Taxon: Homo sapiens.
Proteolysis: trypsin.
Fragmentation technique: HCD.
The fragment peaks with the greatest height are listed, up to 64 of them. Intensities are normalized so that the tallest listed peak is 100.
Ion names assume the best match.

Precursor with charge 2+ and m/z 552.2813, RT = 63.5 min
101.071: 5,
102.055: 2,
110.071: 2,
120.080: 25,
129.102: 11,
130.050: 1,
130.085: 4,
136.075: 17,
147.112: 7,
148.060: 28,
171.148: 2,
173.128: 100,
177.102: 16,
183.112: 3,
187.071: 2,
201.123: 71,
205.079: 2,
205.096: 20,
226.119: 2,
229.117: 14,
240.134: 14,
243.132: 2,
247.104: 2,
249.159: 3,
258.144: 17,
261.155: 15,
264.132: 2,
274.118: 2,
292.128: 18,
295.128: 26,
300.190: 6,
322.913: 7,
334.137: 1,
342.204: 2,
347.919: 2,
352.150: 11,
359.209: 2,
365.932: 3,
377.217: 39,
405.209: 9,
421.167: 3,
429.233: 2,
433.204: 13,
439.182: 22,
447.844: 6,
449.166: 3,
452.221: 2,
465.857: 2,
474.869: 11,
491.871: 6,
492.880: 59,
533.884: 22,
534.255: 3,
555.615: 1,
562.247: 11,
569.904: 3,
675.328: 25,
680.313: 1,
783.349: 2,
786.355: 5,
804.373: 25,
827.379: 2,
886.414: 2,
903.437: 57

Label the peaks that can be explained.
102.055: imm(E)
129.102: y1-H2O
130.085: y1-NH3
147.112: y1
173.128: a2
183.112: b2-H2O
187.071: internal EG
201.123: b2
229.117: internal VQ[+0.9840]
243.132: internal Q[+0.9840]L
261.155: y2
300.190: b3
342.204: internal VQ[+0.9840]L
429.233: b4
433.204: y4
452.221: y8 2+
562.247: y5
675.328: y6
786.355: y7-H2O
804.373: y7
886.414: y8-NH3
903.437: y8

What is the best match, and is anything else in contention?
{"TVVQ[+0.9840]LEGDNK": "99%"}

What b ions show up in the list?
b2, b3 and b4.

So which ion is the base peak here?
m/z 173.128 is labelled a2, which refers to the first 2 residues (TV), charge 1+, minus CO.

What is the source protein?
Fatty acid-binding protein, liver (FABP1, P07148), residues 81 to 90.

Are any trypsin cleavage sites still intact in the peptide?
None.